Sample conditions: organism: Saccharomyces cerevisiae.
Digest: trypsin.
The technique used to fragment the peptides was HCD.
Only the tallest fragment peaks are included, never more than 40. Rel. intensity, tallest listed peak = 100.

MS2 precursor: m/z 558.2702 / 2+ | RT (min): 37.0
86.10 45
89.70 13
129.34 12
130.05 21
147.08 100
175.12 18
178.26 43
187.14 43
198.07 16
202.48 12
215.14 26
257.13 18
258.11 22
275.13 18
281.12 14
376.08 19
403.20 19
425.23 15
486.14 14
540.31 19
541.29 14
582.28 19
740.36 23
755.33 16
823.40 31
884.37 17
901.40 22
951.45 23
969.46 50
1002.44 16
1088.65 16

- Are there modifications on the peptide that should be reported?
  No, nothing to report.

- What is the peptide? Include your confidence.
  * ITTEHGTTQQ (0.99)

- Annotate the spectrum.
  y1 (147.08), b9 (969.46), Imm-L/I (86.10), a2 (187.14), b8-H2O (823.40), b2 (215.14), b7 (740.36), b9-H2O (951.45), y2-NH3 (258.11), y8 (901.40), y1-NH3 (130.05), b5 (582.28), y2-H2O (257.13), y2 (275.13), y8-NH3 (884.37), y9 (1002.44)